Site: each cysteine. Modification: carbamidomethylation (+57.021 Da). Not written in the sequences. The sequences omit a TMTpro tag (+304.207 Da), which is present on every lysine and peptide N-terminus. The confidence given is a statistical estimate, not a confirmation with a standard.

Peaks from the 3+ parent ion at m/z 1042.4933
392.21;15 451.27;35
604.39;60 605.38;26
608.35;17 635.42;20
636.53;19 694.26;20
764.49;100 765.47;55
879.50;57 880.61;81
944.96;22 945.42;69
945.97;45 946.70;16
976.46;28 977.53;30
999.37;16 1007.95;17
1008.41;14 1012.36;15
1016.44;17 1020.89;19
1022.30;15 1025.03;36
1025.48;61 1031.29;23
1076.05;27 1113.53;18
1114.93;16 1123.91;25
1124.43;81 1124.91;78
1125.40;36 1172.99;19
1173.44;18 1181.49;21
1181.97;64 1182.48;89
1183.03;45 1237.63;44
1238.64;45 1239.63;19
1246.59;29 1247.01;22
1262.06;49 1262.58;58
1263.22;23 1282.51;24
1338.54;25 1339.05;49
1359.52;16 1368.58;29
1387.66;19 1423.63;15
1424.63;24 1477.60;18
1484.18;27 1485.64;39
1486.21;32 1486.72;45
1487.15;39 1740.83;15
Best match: SPDGSVEHTGDNTTGEGEGDDEAIK
Estimated probability: 0.99
PTMs: only the fixed ones | Formula: C115[13C]14H203N31[15N]4O54 | Calculated monoisotopic mass: 3124.4566 Da | Error: +0.5 ppm | Matched intensity: 42% | Backbone bonds with an ion: 11 of 24 | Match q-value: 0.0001 | Protein: Tellurium resistance protein TerD (KY5_2444c, A0A291Q782) | Protein positions: 68-92 | Species: Streptomyces formicae
Peaks accounted for: 392.21: b1; 451.27: y1; 604.39: b3; 605.38: b3 13C; 635.42: y3; 764.49: y4; 765.47: y4 13C; 879.50: y5; 880.61: b15^2; 945.42: b16^2; 976.46: b7; 977.53: y6-NH3; 1113.53: b8; 1114.93: b20-H2O^2; 1124.43: b20^2; 1181.97: b21^2; 1237.63: y9; 1262.06: y22^2; 1338.54: b24^2; 1368.58: b11-H2O; 1423.63: y11

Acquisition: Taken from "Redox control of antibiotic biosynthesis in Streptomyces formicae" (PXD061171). Organism(s): Streptomyces formicae. Sample details: material: whole-cell biomass; medium: SFM agar; time: 5 days growth. Proteolytic enzyme: trypsin. Instrument: Orbitrap Eclipse (fragmentation by CID). Expect fragment mass errors of up to 0.5 m/z.